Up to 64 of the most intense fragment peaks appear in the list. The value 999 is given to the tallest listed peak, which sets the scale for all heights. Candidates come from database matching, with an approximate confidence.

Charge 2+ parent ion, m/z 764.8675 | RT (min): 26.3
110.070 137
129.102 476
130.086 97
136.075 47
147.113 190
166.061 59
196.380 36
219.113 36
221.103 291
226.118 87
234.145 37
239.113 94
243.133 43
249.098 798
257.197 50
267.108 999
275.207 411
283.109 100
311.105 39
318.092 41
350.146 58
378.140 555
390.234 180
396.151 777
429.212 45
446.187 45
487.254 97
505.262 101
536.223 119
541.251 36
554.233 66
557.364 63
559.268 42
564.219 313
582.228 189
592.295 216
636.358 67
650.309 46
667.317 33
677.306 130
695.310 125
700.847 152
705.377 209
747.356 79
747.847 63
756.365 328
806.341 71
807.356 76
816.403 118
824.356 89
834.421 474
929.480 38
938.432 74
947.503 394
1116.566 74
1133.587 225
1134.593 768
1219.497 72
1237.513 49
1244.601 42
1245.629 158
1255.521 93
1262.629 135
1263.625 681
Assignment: EHEWIELSDDKK
P(correct): 0.99
Theoretical neutral mass: 1527.7205 Da
Bonds covered: 10 of 11
Protein: Glycine cleavage system H protein (SMACR_07976, A0A8S8ZPK6)
Residues: 44-55
Organism: Sordaria macrospora
Peak identities: 267.108 is b2, 249.098 is b2-H2O, 396.151 is b3, 378.140 is b3-H2O, 129.102 is y1-H2O, 834.421 is y7, 275.207 is y2, 947.503 is y8, 564.219 is b4-H2O, 1133.587 is y9, 592.295 is y5, 705.377 is y6, 147.113 is y1, 582.228 is b4, 390.234 is y3, 110.070 is Imm-H, 1262.629 is y10, 677.306 is b5-H2O, 695.310 is b5, 816.403 is y7-H2O, 505.262 is y4, 130.086 is y1-NH3, 487.254 is y4-H2O, 239.113 is a2, 824.356 is b6, 1116.566 is y9-NH3, 806.341 is b6-H2O, 554.233 is a4, 257.197 is y2-H2O, 429.212 is internal EWI, 446.187 is internal SDDK, 243.133 is internal IE, 1244.601 is y10-H2O, 318.092 is internal SDD, 929.480 is y8-H2O, 667.317 is a5

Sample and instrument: Taxonomy: Sordaria macrospora. Sample conditions: strain: R19027 (wild type); genotype: wild type; genome: PRJNA391581; material: mycelium; time: 7 days; medium: BMM liquid medium; method: trypsin digestion, pH 8. The proteins underwent trypsin digestion.